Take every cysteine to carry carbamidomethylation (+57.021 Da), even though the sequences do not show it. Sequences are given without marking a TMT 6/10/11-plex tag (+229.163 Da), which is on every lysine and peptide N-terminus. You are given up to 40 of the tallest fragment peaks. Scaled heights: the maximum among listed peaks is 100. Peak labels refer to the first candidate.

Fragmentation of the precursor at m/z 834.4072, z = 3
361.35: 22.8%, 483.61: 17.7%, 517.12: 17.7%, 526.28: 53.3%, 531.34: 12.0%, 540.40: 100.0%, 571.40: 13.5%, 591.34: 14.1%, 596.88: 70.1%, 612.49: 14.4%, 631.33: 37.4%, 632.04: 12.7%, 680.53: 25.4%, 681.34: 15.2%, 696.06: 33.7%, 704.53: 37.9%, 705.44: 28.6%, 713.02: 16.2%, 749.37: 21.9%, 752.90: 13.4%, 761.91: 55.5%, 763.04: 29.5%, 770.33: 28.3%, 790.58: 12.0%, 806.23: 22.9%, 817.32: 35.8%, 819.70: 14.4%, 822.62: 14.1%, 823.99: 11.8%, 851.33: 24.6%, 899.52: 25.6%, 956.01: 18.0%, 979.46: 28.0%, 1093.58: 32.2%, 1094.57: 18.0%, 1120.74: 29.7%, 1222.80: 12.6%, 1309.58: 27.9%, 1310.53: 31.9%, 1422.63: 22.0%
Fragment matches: b8++ 540.40; b9++ 596.88; b12++ 761.91; b14-NH3++ or b14-H2O++ 817.32; b11-H2O++ 696.06; y10 1093.58; b19++ 1120.74; y9 979.46; y12 1309.58; b15++ 899.52; y7 851.33; y13 1422.63; b5 749.37; b16++ 956.01; y10 iso1 1094.57; b7++ 483.61; y5 591.34; b12-H2O++ 752.90; b13++ 790.58
Likeliest peptide: TSHGHCGLLSENGAFLAEESR
Assignment confidence: 99%
PTMs: only the fixed ones | Theoretical neutral mass: 2500.1968 Da | Share of listed intensity explained: 56% | Cleavages seen: 11 of 20 | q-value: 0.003 | Protein match: Delta-aminolevulinic acid dehydratase (Alad, P10518) | Position in protein: 127-147 | Protein's organism: Mus musculus | Measured neutral mass: 2500.200 Da | Order not fixed by the main ion series: T1-H5, C6-G7, S10-E11, A17-E19, S20-R21

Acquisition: Organisms in this study: Homo sapiens and Mus musculus. Proteolysis was carried out with trypsin. Peptides were fragmented with CID. Fragment masses are of low resolution, good to about 0.5 m/z.